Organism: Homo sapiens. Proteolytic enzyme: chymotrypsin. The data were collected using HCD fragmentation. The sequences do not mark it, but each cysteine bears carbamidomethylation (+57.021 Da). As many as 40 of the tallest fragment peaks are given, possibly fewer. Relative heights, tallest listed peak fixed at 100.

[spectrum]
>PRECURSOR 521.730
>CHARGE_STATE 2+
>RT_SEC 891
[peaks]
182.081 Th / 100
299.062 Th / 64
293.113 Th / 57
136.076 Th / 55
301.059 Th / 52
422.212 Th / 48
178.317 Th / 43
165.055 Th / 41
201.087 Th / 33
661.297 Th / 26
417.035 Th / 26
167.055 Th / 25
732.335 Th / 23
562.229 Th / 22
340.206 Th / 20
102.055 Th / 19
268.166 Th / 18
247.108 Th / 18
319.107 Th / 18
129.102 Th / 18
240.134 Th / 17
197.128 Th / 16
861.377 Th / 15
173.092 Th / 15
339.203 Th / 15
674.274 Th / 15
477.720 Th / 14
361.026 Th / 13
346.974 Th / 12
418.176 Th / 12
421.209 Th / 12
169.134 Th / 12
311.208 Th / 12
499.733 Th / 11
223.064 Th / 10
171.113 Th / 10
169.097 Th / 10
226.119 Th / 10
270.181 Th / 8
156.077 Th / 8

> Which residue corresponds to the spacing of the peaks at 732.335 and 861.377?
Taking the difference yields 129.042, in agreement with glutamate (E), residue mass 129.043.

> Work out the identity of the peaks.
182.08: y1 +Y, 562.23: b5, 661.30: b6 +V, 732.34: b7 +A, 861.38: b8 +E, 293.11: y2-18, 226.12: b2-18, 319.11: SCA internal, 418.18: SCAV internal, 102.06: imm. E, 136.08: imm. Y

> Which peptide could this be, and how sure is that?
DKSCAVAEY
Probability: 99%
Other contenders: none found

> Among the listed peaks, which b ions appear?
b5, b6, b7 and b8.

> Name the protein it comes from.
Haptoglobin (HP, P00738), residues 378 to 386 (other genes whose proteins hold it: 1).

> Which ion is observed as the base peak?
m/z 182.081 is assigned as y1, that is, the last residue (Y), charge 1+.